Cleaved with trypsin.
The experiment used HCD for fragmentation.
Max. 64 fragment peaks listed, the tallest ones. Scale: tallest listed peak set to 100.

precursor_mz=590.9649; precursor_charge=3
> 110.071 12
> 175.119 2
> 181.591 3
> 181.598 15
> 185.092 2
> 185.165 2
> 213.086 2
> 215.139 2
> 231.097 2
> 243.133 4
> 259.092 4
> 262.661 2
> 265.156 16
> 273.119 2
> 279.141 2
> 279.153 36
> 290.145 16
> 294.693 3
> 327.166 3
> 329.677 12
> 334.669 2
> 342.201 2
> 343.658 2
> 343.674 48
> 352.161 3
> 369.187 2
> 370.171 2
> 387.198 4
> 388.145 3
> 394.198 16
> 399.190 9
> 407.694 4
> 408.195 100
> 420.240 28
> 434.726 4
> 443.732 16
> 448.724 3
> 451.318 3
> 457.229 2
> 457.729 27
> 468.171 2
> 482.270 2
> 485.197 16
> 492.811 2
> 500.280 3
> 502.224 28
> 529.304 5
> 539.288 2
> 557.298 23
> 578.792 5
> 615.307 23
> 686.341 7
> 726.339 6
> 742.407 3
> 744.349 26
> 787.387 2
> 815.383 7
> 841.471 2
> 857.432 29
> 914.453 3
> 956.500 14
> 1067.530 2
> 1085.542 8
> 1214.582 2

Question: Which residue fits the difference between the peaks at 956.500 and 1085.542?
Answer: The gap amounts to 129.042; the matching residue is glutamate (E) at residue mass 129.043.

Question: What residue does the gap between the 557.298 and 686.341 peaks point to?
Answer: The interval measures 129.043 and matches glutamate (E), residue mass 129.043.

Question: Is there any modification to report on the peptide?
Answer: Yes. Mods: a TMTpro tag on the N-terminus.

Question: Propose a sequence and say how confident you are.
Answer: (+304.21)-DHEEVLEIPDRD
Chance of being right: 99%

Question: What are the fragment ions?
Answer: 408.195 [b4++], 343.674 [b3++], 279.153 [b2++], 857.432 [y7], 420.240 [b1], 502.224 [y4], 457.729 [b5++], 744.349 [y6], 615.307 [y5], 557.298 [b2], 290.145 [y2], 485.197 [y4-NH3], 956.500 [y8], 110.071 [H immonium], 399.190 [b4-H2O++], 1085.542 [y9], 815.383 [b4], 686.341 [b3], 726.339 [y6-H2O], 578.792 [b7++], 529.304 [a2], 243.133 [int(LE)], 259.092 [int(EE)], 914.453 [b5], 388.145 [y3-NH3], 448.724 [b5-H2O++], 1067.530 [y9-H2O], 231.097 [int(EE-CO)], 334.669 [b3-H2O++], 539.288 [b2-H2O], 215.139 [int(LE-CO)], 213.086 [int(PD)], 273.119 [y2-NH3], 342.201 [int(EVL)], 369.187 [int(PDR)], 185.092 [int(PD-CO)], 482.270 [int(IPDR)], 787.387 [a4], 1214.582 [y10]